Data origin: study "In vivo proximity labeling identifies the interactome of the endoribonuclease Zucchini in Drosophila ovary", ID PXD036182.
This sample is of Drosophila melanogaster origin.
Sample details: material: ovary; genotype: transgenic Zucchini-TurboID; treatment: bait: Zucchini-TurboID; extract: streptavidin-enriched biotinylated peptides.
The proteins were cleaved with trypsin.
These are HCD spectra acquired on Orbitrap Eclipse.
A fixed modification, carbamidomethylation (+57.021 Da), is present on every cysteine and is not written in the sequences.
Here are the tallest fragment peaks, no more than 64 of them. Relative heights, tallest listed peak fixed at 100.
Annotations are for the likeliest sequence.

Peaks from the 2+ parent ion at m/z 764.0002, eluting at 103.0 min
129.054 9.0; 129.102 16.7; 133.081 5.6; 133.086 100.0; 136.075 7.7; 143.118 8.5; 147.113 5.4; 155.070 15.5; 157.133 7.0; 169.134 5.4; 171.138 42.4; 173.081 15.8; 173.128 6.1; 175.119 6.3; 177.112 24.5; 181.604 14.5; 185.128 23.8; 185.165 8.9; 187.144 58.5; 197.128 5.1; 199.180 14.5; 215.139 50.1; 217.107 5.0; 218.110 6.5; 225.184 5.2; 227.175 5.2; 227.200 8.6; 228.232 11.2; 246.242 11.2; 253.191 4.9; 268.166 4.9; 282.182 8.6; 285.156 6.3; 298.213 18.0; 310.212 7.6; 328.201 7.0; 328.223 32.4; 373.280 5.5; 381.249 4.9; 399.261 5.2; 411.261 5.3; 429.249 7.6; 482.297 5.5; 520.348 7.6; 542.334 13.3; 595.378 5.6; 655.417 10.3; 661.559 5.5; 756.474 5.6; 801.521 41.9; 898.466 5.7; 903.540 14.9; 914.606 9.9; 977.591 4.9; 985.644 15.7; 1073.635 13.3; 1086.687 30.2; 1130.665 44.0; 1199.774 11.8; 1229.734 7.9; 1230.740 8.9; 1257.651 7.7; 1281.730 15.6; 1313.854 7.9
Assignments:
a2: 187.144
b2: 215.139
y7: 801.521
b3: 328.223
y10: 1086.687
y1-H2O: 129.102
y9: 985.644
int. PALFL: 542.334
y11: 1199.774
int. PALFLL: 655.417
y8: 914.606
int. ALP: 282.182
int. PALF: 429.249
b3-H2O: 310.212
y4: 520.348
b6-H2O: 595.378
y3: 373.280
y1: 147.113
int. LLTA: 399.261
b2-H2O: 197.128
Proposed peptide: TILLTALPALFLLK
Match confidence: 99%
Mods: none
Chemical formula: C76H131N15O17
Calculated monoisotopic mass: 1525.9847 Da
Cleavages seen: 9 of 13
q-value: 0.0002
From protein: Probable dolichyl pyrophosphate Man9GlcNAc2 alpha-1,3-glucosyltransferase (gny, Q9VKX7)
Position in protein: 346-359
Organism: Drosophila melanogaster
Residues the ladder does not order: T1-I2, P8-L10